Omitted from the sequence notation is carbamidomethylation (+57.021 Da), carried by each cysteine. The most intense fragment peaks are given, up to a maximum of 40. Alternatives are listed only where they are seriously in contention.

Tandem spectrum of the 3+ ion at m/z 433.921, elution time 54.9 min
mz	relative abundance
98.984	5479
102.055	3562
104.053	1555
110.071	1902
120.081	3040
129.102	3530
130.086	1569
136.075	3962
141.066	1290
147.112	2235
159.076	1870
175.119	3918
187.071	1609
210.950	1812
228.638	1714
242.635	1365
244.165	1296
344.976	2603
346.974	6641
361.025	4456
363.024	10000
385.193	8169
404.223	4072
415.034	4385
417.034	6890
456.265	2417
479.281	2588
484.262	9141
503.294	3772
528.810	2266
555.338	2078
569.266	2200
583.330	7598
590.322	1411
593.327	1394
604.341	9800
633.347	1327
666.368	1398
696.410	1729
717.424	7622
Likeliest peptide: RNNVVITVTQR, 0.99
Formula: C54H98N20O17 | Intensity explained: 42% | Taxon: Homo sapiens | Measured neutral mass: 1298.741 Da | Order taken from the database: R1-N3, T9-Q10
Marked peaks:
* 175.119 = y1
* 242.635 = b4^2
* 385.193 = b3
* 404.223 = y3
* 456.265 = a4
* 484.262 = b4
* 503.294 = y4
* 555.338 = a5
* 583.330 = b5
* 604.341 = y5
* 696.410 = b6
* 717.424 = y6

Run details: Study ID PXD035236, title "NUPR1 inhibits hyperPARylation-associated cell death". This sample is of Homo sapiens origin. The sample: strain: MiaPaCa-2; material: cell lysate immunoprecipitate; genotype: GFP-NUPR1 overexpression; treatment: glucose starvation; time: 24 h; extract: anti-GFP immunoprecipitation (GFP-Trap). The digest was prepared with trypsin. Instrument: Q Exactive Plus (fragmentation by HCD).